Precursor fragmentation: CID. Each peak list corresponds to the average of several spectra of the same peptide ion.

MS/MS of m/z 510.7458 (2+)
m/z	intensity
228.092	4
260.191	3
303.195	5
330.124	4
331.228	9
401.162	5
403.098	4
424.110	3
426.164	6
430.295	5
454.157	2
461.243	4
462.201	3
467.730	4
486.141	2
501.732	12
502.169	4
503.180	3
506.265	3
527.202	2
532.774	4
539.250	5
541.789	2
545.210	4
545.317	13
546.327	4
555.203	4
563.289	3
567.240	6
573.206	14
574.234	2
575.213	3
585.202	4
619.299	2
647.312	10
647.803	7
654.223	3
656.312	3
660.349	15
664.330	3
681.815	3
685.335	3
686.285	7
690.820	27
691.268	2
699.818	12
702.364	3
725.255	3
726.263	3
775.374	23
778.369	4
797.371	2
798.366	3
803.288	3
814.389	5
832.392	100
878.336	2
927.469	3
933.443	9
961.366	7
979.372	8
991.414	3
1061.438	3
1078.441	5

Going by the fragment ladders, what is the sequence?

A neutral mass of 1019.477 Da follows from the precursor at m/z 510.7458 with charge 2+.

y ladder, read from the C-terminal end, beginning with water plus a proton (19.018):
y2 260.191: +241.173 = a gap (could be K + L/I, in either order)
y3 331.228: +71.037 = A
y4 430.295: +99.067 = V
y5 545.317: +115.022 = D
y6 660.349: +115.032 = D
y7 775.374: +115.025 = D
y8 832.392: +57.018 = G
y9 933.443: +101.051 = T
Gap between the last y ion and the whole peptide (MH+): 87.04 = S

What the steps support is STGDDDVA<gap 241.173>; they leave the rest open.

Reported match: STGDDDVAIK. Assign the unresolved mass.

IK weighs 241.179, for the gap of 241.173.
Total: 1019.477 Da calculated, 1019.477 Da from the precursor.

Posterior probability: 99%
Peaks accounted for:
228.09,b3-H2O
260.19,y2
330.12,internal DDV
331.23,y3
401.16,internal DDVA
403.10,internal GDDD
430.30,y4
501.73,prec-H2O++
545.32,y5
546.33,y5 isotope
660.35,y6
775.37,y7
814.39,y8-H2O
832.39,y8
933.44,y9